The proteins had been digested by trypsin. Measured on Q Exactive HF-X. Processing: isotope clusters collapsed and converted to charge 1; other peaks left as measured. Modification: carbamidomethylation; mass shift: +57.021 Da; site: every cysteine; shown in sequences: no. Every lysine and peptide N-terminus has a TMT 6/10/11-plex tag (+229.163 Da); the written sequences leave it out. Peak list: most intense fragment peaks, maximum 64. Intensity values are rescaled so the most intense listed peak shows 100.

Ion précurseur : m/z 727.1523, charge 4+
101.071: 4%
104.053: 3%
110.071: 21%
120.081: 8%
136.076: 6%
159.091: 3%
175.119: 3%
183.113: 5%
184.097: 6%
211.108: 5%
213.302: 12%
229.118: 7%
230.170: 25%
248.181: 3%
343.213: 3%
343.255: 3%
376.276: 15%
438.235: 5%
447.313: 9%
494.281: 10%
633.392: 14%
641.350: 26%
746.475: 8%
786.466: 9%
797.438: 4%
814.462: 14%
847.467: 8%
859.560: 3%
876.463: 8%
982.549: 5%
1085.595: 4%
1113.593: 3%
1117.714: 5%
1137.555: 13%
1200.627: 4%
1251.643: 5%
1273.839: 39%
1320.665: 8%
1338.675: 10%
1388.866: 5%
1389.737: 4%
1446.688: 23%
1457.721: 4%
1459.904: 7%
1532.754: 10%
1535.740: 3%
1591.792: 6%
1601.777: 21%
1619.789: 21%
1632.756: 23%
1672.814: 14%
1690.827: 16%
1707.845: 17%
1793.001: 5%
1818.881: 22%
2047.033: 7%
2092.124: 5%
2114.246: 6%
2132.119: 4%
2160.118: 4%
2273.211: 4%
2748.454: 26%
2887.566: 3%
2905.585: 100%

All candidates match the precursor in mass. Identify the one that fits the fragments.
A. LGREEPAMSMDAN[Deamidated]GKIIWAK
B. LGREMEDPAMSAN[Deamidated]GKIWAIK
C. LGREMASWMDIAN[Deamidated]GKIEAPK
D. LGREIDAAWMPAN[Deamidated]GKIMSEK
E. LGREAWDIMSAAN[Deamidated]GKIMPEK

Answer: A
Matched fragment ions of the b and y series: 21 for A, 12 for B, 3 for C, 4 for D and 4 for E.

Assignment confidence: confident, 99%
Assigned peaks:
* 376.276 = y1
* 447.313 = y2
* 633.392 = y3
* 746.475 = y4
* 859.560 = y5
* 1273.839 = y7
* 1388.866 = y8
* 1459.904 = y9
* 1793.001 = y12
* 2092.124 = y15
* 343.255 = b1
* 343.213 = b4^2+
* 814.462 = b5
* 982.549 = b7
* 1113.593 = b8
* 1200.627 = b9
* 1446.688 = b11
* 1632.756 = b13
* 2047.033 = b15
* 2160.118 = b16
* 2273.211 = b17
* 797.438 = b5-NH3
* 786.466 = a5
* 1085.595 = a8
* 2132.119 = a16
* 2905.585 = parent
* 104.053 = immonium M
* 159.091 = immonium W
* 230.170 = intact tag